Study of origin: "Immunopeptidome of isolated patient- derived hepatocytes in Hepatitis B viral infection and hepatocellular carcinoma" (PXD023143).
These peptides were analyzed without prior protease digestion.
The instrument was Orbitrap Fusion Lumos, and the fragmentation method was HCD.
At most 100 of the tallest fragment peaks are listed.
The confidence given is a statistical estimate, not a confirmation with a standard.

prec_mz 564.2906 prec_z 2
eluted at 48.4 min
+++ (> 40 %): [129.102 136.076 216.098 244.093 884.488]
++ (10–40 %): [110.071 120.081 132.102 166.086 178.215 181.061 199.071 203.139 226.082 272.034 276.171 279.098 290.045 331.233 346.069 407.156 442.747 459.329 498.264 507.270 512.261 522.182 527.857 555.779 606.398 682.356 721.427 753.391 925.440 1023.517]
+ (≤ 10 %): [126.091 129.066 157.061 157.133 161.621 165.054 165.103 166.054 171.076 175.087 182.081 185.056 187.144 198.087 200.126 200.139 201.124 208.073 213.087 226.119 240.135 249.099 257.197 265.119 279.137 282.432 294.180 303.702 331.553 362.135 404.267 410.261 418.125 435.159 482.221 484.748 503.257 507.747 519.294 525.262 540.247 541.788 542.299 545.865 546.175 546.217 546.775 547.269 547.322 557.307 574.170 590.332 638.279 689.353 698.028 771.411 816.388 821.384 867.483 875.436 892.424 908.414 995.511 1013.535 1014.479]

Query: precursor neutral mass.
By the relation M = (m/z − 1.00728) × 2, M is 1126.567 Da.

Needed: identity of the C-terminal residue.
L/I = leucine or isoleucine.

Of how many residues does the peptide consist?
The peptide has 9 residues.

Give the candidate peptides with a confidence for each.
NEYDFKKAL, 99%

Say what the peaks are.
F immonium (120.081); y1 (132.102); Y immonium (136.076); internal KA (200.139); y2 (203.139); a2 (216.098); b2-18 (226.082); b2 (244.093); internal KK (257.197); internal FK (276.171); internal YD (279.098); y5^2 (303.702); y3 (331.233); internal FKK (404.267); b3 (407.156); y7^2 (442.747); y4 (459.329); y8-18^2 (498.264); y8^2 (507.270); internal DFKK (519.294); b4 (522.182); precursor-17^2 (555.779); y5 (606.398); y6 (721.427); y7 (884.488); b7-17 (908.414); b7 (925.440); y8-18 (995.511); y8 (1013.535)

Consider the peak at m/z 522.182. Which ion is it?
The ion at m/z 522.182 is b4, corresponding to the first 4 residues (NEYD), charge 1+.

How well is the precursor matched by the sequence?
The m/z calculates to 564.2902, so the error is +0.7 ppm.

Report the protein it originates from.
Nuclear pore complex protein Nup133 (NUP133, Q8WUM0), residues 1044 to 1052.

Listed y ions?
y1, y2, y3, y4, y5, y6, y7 and y8.